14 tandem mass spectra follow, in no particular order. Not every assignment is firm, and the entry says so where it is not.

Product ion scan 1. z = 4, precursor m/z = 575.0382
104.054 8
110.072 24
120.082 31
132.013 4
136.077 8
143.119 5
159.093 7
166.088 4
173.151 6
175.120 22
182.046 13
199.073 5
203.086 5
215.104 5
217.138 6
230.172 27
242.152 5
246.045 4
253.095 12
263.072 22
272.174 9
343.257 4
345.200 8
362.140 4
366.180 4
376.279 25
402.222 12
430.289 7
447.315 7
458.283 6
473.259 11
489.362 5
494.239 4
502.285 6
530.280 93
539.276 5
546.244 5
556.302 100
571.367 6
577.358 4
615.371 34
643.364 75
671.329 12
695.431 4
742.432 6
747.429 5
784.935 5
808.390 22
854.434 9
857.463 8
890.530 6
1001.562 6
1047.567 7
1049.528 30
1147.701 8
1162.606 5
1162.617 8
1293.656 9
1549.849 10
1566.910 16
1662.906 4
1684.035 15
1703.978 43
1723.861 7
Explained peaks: 104.05 [Imm-M] | 110.07 [Imm-H] | 120.08 [Imm-F] | 175.12 [y1] | 215.10 [VD internal] | 230.17 [whole tag] | 242.15 [AGL internal] | 253.10 [HD internal] | 263.07 [DM[Oxidation] internal] | 362.14 [VDM[Oxidation] internal] | 366.18 [LHD internal] | 402.22 [b2] | 473.26 [b3] | 502.29 [a4] | 530.28 [b4] | 539.28 [y4-NH3] | 556.30 [y4] | 615.37 [a5] | 643.36 [b5] | 671.33 [y5] | 742.43 [b6] | 808.39 [y6] | 857.46 [b7] | 1049.53 [y9] | 1162.62 [y10] | 1293.66 [y11] | 1723.86 [b15-H2O]
Best match: [TMT6plex]-GDAGLVDM[Oxidation]MLGALHDPFHR (80%) or [TMT6plex]-GDAGLVDMM[Oxidation]LGALHDPFHR (20%)
Too few site-determining ions to place the modification firmly.
Species: Cupriavidus necator
Observed mass: 2296.124 Da

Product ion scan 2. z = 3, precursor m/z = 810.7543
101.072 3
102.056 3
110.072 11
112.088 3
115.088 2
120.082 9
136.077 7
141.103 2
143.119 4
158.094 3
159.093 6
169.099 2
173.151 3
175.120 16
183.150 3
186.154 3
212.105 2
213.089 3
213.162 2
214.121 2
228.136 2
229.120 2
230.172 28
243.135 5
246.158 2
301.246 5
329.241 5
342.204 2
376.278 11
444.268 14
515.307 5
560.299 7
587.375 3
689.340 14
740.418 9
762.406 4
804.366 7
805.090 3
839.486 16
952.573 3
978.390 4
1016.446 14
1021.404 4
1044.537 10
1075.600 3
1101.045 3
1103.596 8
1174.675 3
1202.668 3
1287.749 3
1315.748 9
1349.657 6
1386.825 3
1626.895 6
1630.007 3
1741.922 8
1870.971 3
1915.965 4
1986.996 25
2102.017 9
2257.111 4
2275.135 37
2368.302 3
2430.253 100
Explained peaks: 101.07 [Imm-Q] | 102.06 [Imm-E] | 112.09 [Imm-R-NH3] | 141.10 [AP-CO internal] | 158.09 [y1-NH3] | 159.09 [Imm-W] | 169.10 [AP internal] | 175.12 [y1] | 213.09 [PD internal] | 213.16 [VL internal] | 228.14 [AGV internal] | 230.17 [whole tag] | 246.16 [y2] | 301.25 [a1] | 329.24 [b1] | 444.27 [b2] | 515.31 [b3] | 560.30 [y4] | 689.34 [y5] | 740.42 [b6] | 804.37 [y6] | 805.09 [precursor-NH3^3] | 839.49 [b7] | 952.57 [b8] | 1016.45 [y8] | 1075.60 [a9] | 1103.60 [b9] | 1174.68 [a10] | 1202.67 [b10] | 1287.75 [a11] | 1315.75 [b11] | 1626.90 [b14] | 1741.92 [b15] | 1870.97 [b16] | 1915.97 [y17] | 1987.00 [y18] | 2102.02 [y19] | 2430.25 [precursor]
Best match: [TMT6plex]-VDAPAGVLEVLVPDDEWQAR + a sodium ion in place of a proton (+21.982 Da) (site open) (90%)
Species: Cupriavidus necator
Observed mass: 2429.241 Da

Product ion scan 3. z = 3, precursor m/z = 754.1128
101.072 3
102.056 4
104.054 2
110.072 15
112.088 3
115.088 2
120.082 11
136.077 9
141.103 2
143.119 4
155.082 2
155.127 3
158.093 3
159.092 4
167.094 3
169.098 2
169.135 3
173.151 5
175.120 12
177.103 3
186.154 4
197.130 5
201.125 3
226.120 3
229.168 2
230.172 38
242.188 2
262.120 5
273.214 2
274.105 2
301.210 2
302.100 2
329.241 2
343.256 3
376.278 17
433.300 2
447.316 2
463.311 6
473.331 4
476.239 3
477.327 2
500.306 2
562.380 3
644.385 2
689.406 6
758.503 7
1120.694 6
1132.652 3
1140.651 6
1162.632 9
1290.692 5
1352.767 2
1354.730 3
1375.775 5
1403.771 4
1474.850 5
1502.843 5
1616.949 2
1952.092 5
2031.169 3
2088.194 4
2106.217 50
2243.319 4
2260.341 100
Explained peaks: 101.07 [Imm-Q] | 120.08 [Imm-F] | 136.08 [Imm-Y] | 230.17 [whole tag] | 273.21 [a1] | 301.21 [b1] | 376.28 [y1] | 463.31 [y2] | 562.38 [y3] | 758.50 [y5] | 1162.63 [b6] | 1290.69 [b7] | 1375.78 [a8] | 1403.77 [b8] | 1474.85 [a9] | 1502.84 [b9] | 2260.34 [precursor]
Best match: [TMT6plex]-AGYFK[TMT6plex]DQIVPVVSK[TMT6plex] and a sodium ion in place of a proton (+21.982 Da), position not fixed by the fragments (90%)
Species: Cupriavidus necator
Observed mass: 2259.317 Da

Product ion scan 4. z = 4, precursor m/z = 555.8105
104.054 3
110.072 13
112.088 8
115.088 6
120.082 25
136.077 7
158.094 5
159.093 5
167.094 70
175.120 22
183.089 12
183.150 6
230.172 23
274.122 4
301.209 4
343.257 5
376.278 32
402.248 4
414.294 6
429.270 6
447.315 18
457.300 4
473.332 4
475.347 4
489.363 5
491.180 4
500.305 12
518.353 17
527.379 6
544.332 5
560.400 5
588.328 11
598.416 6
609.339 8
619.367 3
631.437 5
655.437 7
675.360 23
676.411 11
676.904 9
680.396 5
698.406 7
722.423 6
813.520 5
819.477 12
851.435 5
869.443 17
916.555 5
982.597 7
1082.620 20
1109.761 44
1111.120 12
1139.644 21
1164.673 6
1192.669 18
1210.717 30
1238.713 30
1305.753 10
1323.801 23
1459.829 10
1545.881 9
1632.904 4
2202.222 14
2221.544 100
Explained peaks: 110.07 [Imm-H] | 112.09 [Imm-R-NH3] | 158.09 [y1-NH3] | 159.09 [Imm-W] | 175.12 [y1] | 230.17 [whole tag] | 402.25 [y3] | 457.30 [b3] | 544.33 [b4] | 588.33 [y4] | 675.36 [y5] | 813.52 [b6] | 851.44 [y6-H2O] | 869.44 [y6] | 1082.62 [b9] | 1139.64 [b10] | 1210.72 [a11] | 1238.71 [b11] | 1545.88 [b13] | 1632.90 [b14]
Best match: [TMT6plex]-GGISLRPGDGVIH[Carbamidomethyl]SWLNR (90%)
Calculated mass: 2219.2126 Da
Intensity explained: 31%
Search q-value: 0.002
Species: Cupriavidus necator
Observed mass: 2219.213 Da
Stretches of unproven order: G1-I3, L5-R6, P7-D9, L16-N17

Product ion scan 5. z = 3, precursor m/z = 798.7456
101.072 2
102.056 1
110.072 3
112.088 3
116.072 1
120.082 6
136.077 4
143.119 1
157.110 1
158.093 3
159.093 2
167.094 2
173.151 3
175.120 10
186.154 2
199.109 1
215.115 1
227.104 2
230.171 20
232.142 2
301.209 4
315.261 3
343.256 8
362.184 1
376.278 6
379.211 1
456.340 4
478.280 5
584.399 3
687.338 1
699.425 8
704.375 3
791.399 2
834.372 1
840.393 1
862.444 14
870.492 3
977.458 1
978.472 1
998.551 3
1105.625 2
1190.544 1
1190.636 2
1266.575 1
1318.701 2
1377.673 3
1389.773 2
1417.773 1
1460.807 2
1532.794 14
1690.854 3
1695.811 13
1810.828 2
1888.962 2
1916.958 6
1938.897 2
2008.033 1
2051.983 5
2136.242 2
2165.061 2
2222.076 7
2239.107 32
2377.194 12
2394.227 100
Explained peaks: nothing assigned
Best match: none found
Observed mass: 2393.215 Da

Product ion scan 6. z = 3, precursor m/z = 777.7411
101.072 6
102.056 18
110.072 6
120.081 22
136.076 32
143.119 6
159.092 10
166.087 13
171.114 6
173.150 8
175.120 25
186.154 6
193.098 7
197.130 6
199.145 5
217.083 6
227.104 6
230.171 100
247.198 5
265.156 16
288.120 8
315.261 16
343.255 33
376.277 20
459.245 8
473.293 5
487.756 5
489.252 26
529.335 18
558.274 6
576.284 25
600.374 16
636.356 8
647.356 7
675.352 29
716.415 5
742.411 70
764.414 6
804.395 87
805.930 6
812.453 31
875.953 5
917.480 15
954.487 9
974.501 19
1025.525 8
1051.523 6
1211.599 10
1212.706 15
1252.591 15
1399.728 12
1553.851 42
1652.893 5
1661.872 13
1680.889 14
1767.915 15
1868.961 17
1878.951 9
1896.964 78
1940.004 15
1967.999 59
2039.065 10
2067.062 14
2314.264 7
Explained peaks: 102.06 [Imm-E] | 120.08 [Imm-F] | 136.08 [Imm-Y] | 143.12 [LG-CO internal] | 166.09 [y1] | 171.11 [LG internal] | 199.15 [VV internal] | 217.08 [SE internal] | 230.17 [whole tag] | 265.16 [y2] | 288.12 [ASE internal] | 473.29 [DK[TMT6plex] internal] | 489.25 [b3] | 558.27 [b4-H2O] | 576.28 [b4] | 636.36 [YDK[TMT6plex] internal] | 647.36 [a5] | 675.35 [b5] | 764.41 [y12^2] | 804.40 [b6] | 875.95 [b13-NH3^2] | 917.48 [b7] | 974.50 [b8] | 1025.53 [b16-NH3^2] | 1252.59 [b10] | 1652.89 [a12] | 1680.89 [b12] | 1767.92 [b13] | 1868.96 [a14] | 1878.95 [b14-H2O] | 1896.96 [b14] | 1940.00 [y16-H2O] | 1968.00 [b15] | 2039.07 [a16] | 2067.06 [b16]
Best match: [TMT6plex]-SGDSVELGYDK[TMT6plex]ASEAVVF (99%)
Calculated mass: 2330.2048 Da
Intensity explained: 63%
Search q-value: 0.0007
Species: Cupriavidus necator
Observed mass: 2330.201 Da
Cleavage: one end was not made by the enzyme
Stretches of unproven order: S1-D3, Y9-D10, K11-A12

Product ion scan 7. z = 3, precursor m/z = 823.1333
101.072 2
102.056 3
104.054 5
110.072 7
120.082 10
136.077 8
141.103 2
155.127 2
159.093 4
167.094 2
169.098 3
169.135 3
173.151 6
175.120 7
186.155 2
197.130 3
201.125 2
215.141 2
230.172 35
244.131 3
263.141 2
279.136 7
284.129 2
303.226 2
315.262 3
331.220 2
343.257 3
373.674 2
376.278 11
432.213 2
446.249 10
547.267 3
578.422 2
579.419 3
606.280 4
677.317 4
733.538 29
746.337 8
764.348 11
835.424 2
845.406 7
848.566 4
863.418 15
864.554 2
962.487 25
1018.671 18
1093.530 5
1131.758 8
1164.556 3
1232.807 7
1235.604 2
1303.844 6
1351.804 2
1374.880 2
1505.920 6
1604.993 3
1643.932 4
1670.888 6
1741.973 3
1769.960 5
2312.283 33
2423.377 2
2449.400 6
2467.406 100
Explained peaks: 104.05 [Imm-M] | 230.17 [whole tag] | 244.13 [AAT internal] | 303.23 [a1] | 331.22 [b1] | 376.28 [y1] | 446.25 [b2] | 606.28 [b3] | 677.32 [b4] | 733.54 [y2] | 746.34 [b5-H2O] | 764.35 [b5] | 835.42 [a6] | 845.41 [b6-H2O] | 848.57 [y3] | 863.42 [b6] | 962.49 [b7] | 1018.67 [y5] | 1093.53 [b8] | 1131.76 [y6] | 1232.81 [y7] | 1235.60 [b10] | 1303.84 [y8] | 1374.88 [y9] | 1505.92 [y10] | 1604.99 [y11] | 2467.41 [precursor]
Best match: [TMT6plex]-TDC[Carbamidomethyl]ASVVMAATLGLDK[TMT6plex]K[TMT6plex] (99%)
Calculated mass: 2466.3795 Da
Intensity explained: 67%
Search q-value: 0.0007
Species: Cupriavidus necator
Observed mass: 2466.378 Da
Cleavage: one end was not made by the enzyme
Stretches of unproven order: G13-L14

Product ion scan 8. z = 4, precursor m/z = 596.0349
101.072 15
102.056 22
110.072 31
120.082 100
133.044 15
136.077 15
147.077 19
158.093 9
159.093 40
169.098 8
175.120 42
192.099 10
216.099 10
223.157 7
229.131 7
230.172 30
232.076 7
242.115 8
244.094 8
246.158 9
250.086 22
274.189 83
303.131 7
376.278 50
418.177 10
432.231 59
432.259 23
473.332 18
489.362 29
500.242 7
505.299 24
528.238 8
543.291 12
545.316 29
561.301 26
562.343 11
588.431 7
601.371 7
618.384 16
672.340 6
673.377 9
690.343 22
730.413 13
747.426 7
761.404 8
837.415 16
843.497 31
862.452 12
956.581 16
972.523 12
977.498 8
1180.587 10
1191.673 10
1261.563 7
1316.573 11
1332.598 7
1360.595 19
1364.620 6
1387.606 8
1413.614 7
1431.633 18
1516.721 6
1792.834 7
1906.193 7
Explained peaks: 101.07 [Imm-Q] | 102.06 [Imm-E] | 120.08 [Imm-F] | 158.09 [y1-NH3] | 175.12 [y1] | 229.13 [y2-NH3] | 230.17 [whole tag] | 246.16 [y2] | 432.23 [b2] | 432.26 [y4] | 543.29 [y5-H2O] | 545.32 [b3] | 561.30 [y5] | 672.34 [y6-H2O] | 673.38 [b4] | 690.34 [y6] | 837.42 [y7] | 1332.60 [a10] | 1360.60 [b10] | 1413.61 [b11-H2O] | 1431.63 [b11]
Best match: [TMT6plex]-SDLQTNESFAALFEESVAR plus a calcium ion in place of two protons (+37.947 Da), site not determined (90%)
Species: Cupriavidus necator
Observed mass: 2380.110 Da

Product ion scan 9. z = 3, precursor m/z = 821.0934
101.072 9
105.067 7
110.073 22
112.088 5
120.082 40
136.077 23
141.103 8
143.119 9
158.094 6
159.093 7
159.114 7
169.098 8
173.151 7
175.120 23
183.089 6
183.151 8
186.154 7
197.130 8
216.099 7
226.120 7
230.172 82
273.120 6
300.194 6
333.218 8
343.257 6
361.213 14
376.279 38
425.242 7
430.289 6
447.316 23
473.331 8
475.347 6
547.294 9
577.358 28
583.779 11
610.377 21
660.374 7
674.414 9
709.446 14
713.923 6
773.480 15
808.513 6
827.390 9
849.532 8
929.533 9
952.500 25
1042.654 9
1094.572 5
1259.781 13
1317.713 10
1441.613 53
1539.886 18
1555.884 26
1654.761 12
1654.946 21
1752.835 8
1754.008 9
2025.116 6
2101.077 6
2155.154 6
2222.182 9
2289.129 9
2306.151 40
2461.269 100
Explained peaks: 136.08 [Imm-Y] | 159.09 [Imm-W] | 230.17 [whole tag] | 273.12 [TNG internal] | 333.22 [a1] | 361.21 [b1] | 376.28 [y1] | 430.29 [y2-NH3] | 447.32 [y2] | 547.29 [b2] | 610.38 [y3] | 660.37 [b3] | 709.45 [y4] | 808.51 [y5] | 1441.61 [b10] | 1752.84 [b13] | 2101.08 [y16] | 2461.27 [precursor]
Best match: [TMT6plex]-MWITNGPDC[Carbamidomethyl]DVLVVYAK[TMT6plex] and a sodium ion in place of a proton (+21.982 Da), position not fixed by the fragments (90%)
Observed mass: 2460.258 Da

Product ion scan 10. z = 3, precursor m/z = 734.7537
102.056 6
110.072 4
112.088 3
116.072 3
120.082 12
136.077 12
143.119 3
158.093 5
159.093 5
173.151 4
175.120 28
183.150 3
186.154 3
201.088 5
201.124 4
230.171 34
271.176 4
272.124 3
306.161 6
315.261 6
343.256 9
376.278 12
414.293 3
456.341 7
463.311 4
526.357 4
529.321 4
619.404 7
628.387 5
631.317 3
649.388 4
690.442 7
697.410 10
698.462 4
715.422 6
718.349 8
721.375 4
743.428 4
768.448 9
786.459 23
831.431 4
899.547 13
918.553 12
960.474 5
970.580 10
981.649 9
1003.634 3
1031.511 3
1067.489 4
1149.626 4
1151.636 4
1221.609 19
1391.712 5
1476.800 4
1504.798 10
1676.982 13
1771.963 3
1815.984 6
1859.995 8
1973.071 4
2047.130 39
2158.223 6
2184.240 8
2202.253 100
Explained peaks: 112.09 [Imm-R-NH3] | 158.09 [y1-NH3] | 175.12 [y1] | 230.17 [whole tag] | 271.18 [y2-NH3] | 315.26 [a1] | 343.26 [b1] | 414.29 [b2] | 698.46 [y6] | 743.43 [b6] | 981.65 [y9] | 1221.61 [b10] | 1391.71 [b12] | 1476.80 [a13] | 1504.80 [b13] | 1815.98 [b16] | 1860.00 [y18] | 2202.25 [precursor]
Best match: [TMT6plex]-LATGGNLNNDIGLPLTVLR plus a sodium ion in place of a proton (+21.982 Da), site not determined (40%)
Observed mass: 2201.239 Da

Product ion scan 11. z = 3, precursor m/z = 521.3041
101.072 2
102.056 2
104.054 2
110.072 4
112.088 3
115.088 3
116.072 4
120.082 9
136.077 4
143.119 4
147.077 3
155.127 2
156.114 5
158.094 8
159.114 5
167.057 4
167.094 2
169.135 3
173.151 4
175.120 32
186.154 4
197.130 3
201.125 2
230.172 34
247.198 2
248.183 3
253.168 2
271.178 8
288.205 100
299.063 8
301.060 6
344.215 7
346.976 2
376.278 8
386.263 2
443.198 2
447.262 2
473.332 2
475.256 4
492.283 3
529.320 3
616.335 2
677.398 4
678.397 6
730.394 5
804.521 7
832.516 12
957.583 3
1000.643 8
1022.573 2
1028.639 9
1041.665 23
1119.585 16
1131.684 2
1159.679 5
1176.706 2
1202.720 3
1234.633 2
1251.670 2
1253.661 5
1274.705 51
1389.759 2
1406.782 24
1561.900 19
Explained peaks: 104.05 [Imm-M] | 112.09 [Imm-R-NH3] | 158.09 [y1-NH3] | 169.14 [PV-CO internal] | 175.12 [y1] | 197.13 [PV internal] | 230.17 [whole tag] | 271.18 [y2-NH3] | 288.21 [y2] | 344.22 [b1] | 443.20 [PVMD internal] | 447.26 [a2] | 475.26 [b2] | 730.39 [y6] | 804.52 [a3] | 832.52 [b3] | 1000.64 [a5] | 1028.64 [b5] | 1131.68 [a6] | 1159.68 [b6] | 1274.71 [b7] | 1561.90 [precursor]
Best match: [TMT6plex]-NMK[TMT6plex]PVMDLR (99%)
Calculated mass: 1560.8886 Da
Intensity explained: 62%
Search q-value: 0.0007
Species: Cupriavidus necator
Observed mass: 1560.890 Da
Cleavage: one end was not made by the enzyme
Stretches of unproven order: P4-V5

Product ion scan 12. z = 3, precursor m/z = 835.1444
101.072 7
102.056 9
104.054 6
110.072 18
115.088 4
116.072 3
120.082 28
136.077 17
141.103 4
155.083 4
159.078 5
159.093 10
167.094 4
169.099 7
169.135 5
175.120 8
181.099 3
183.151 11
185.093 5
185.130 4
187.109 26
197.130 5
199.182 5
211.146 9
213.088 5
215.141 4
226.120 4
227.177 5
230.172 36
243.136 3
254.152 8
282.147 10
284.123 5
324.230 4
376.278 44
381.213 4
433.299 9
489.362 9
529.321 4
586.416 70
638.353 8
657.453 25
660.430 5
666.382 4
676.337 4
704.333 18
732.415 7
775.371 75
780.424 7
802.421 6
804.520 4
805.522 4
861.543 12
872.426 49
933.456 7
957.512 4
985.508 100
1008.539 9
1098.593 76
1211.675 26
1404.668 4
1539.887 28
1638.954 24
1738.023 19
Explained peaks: 102.06 [Imm-E] | 120.08 [Imm-F] | 141.10 [AP-CO internal] | 159.08 [AS internal] | 169.10 [AP internal] | 183.15 [PI-CO internal] | 185.13 [LA internal] | 199.18 [II-CO internal] | 211.15 [PI internal] | 227.18 [II internal] | 230.17 [whole tag] | 324.23 [PII internal] | 376.28 [y1] | 489.36 [y2] | 586.42 [y3] | 657.45 [y4] | 676.34 [a4] | 704.33 [b4] | 775.37 [b5] | 804.52 [y5] | 805.52 [y5 isotope] | 861.54 [y6] | 872.43 [b6] | 957.51 [a7] | 985.51 [b7] | 1098.59 [b8] | 1211.68 [b9]
Best match: [TMT6plex]-EESEAPIILLASGTGFAPIK[TMT6plex] via the M+2 peak (90%)
Calculated mass: 2500.4194 Da
Intensity explained: 68%
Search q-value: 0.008
Species: Cupriavidus necator
Observed mass: 2502.411 Da (M+2 peak)
Stretches of unproven order: E1-E4, L10-T14

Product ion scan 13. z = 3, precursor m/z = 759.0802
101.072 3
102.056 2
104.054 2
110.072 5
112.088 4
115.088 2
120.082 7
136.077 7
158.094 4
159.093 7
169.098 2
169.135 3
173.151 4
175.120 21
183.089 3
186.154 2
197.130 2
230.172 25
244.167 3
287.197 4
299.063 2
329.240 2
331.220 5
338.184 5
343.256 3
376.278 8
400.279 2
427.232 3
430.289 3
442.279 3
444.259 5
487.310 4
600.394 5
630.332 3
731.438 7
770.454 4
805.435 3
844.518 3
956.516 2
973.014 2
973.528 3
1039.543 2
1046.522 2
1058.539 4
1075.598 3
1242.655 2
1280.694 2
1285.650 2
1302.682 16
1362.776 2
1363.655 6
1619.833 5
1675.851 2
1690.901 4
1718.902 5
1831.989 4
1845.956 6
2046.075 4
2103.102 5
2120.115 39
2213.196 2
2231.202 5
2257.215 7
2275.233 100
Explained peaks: 101.07 [Imm-Q] | 102.06 [Imm-E] | 104.05 [Imm-M] | 112.09 [Imm-R-NH3] | 158.09 [y1-NH3] | 175.12 [y1] | 230.17 [whole tag] | 331.22 [b1] | 427.23 [y4-NH3] | 430.29 [b2] | 444.26 [y4] | 487.31 [b3] | 600.39 [b4] | 731.44 [b5] | 770.45 [y8] | 844.52 [b6] | 956.52 [y10] | 973.01 [y19^2] | 1280.69 [y13] | 1619.83 [b14] | 1675.85 [y16] | 1690.90 [a15] | 1718.90 [b15] | 1831.99 [b16] | 1845.96 [y18] | 2275.23 [precursor]
Best match: [TMT6plex]-TVGIMLEPVQGEGGVIPATR plus a sodium ion in place of a proton (+21.982 Da), site not determined (90%)
Species: Cupriavidus necator
Observed mass: 2274.219 Da

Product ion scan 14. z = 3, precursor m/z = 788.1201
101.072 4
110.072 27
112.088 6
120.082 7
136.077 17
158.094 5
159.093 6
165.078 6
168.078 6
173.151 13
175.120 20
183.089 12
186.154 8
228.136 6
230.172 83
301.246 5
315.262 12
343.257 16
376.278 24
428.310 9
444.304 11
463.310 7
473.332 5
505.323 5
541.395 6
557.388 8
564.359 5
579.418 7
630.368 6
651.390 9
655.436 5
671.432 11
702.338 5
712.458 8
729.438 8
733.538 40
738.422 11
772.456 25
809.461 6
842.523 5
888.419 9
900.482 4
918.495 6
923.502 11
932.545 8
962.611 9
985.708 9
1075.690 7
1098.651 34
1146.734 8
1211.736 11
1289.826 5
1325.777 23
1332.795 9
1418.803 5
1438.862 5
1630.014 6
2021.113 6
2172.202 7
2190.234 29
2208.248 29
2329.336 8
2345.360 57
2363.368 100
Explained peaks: 112.09 [Imm-R-NH3] | 230.17 [whole tag] | 376.28 [y1] | 463.31 [y2] | 564.36 [y3] | 651.39 [y4] | 738.42 [y5] | 772.46 [b5] | 809.46 [y6] | 923.50 [y7] | 1098.65 [b8] | 1211.74 [b9] | 1325.78 [b10] | 1438.86 [b11]
Best match: [TMT6plex]-RLSADVLNLNINASSTSK[TMT6plex] via the M+1 peak (98%)
Calculated mass: 2360.3429 Da
Intensity explained: 29%
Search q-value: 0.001
Species: Cupriavidus necator
Observed mass: 2361.338 Da (M+1 peak)
Stretches of unproven order: R1-D5, V6-N8

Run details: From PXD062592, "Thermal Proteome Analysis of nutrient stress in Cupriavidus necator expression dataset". Taxon: Cupriavidus necator H16. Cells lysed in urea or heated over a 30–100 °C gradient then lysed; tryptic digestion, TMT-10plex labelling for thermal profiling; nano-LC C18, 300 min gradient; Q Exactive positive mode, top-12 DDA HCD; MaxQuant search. Proteins were cut into peptides with trypsin. MS/MS acquired on Q Exactive. Where isotope peaks gave a fragment's charge, it was converted to its singly charged m/z.